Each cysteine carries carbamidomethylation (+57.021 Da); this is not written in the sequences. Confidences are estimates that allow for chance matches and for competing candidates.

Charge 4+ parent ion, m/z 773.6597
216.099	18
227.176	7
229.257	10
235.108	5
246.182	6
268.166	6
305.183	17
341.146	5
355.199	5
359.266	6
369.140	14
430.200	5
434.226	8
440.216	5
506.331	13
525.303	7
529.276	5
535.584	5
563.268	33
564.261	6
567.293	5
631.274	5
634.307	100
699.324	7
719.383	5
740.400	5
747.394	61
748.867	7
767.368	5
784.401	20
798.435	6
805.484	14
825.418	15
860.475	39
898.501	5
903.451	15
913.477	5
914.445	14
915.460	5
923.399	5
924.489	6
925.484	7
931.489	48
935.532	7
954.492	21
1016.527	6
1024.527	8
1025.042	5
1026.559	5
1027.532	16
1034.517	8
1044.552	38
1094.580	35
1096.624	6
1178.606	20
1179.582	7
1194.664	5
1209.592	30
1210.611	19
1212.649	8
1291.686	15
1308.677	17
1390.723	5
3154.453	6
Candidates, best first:
1. AEGLWNLFLPAVSGLSQVDYALIAEETGK	very likely, 90%
Modifications: none
Mass error: +5.9 ppm
Matched intensity: 63%
Bonds covered: 12 of 28
Protein match: Acyl-CoA dehydrogenase family member 11 (Acad11, Q80XL6)
Position in protein: 429-457
Species: Mus musculus
Measured neutral mass: 3090.610 Da
Residues the ladder does not order: A1-L7, F8-L9, P10-A11, V12-Q17, Y20-A21, T27-K29
Ions assigned:
216.099	18 (int SQ)
227.176	7 (int LI)
229.257	10 (unassigned)
235.108	5 (int YA)
246.182	6 (unassigned)
268.166	6 (int PAV)
305.183	17 (y_3+)
341.146	5 (unassigned)
355.199	5 (int PAVS)
359.266	6 (unassigned)
369.140	14 (unassigned)
430.200	5 (unassigned)
434.226	8 (y_4+)
440.216	5 (unassigned)
506.331	13 (unassigned)
525.303	7 (int PAVSGL)
529.276	5 (unassigned)
535.584	5 (unassigned)
563.268	33 (y_5+)
564.261	6 (unassigned)
567.293	5 (unassigned)
631.274	5 (unassigned)
634.307	100 (y_6+)
699.324	7 (unassigned)
719.383	5 (unassigned)
740.400	5 (unassigned)
747.394	61 (y_7+)
748.867	7 (unassigned)
767.368	5 (b_7-NH3+)
784.401	20 (b_7+)
798.435	6 (unassigned)
805.484	14 (unassigned)
825.418	15 (unassigned)
860.475	39 (y_8+)
898.501	5 (unassigned)
903.451	15 (unassigned)
913.477	5 (unassigned)
914.445	14 (b_8-NH3+)
915.460	5 (unassigned)
923.399	5 (unassigned)
924.489	6 (unassigned)
925.484	7 (unassigned)
931.489	48 (y_18-H2O++)
935.532	7 (unassigned)
954.492	21 (unassigned)
1016.527	6 (unassigned)
1024.527	8 (y_20++)
1025.042	5 (unassigned)
1026.559	5 (b_9-H2O+)
1027.532	16 (b_9-NH3+)
1034.517	8 (unassigned)
1044.552	38 (b_9+)
1094.580	35 (y_10+)
1096.624	6 (unassigned)
1178.606	20 (unassigned)
1179.582	7 (unassigned)
1194.664	5 (unassigned)
1209.592	30 (y_11+)
1210.611	19 (unassigned)
1212.649	8 (b_11+)
1291.686	15 (unassigned)
1308.677	17 (y_12+)
1390.723	5 (unassigned)
3154.453	6 (unassigned)

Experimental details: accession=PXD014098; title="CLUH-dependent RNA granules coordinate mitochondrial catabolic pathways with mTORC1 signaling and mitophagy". The sample was prepared from Mus musculus. Conditions of this sample: material: primary hepatocytes; genotype: liver-specific Cluh knockout. The digestion used trypsin. The instrument in this experiment was Q Exactive; ions were fragmented by HCD.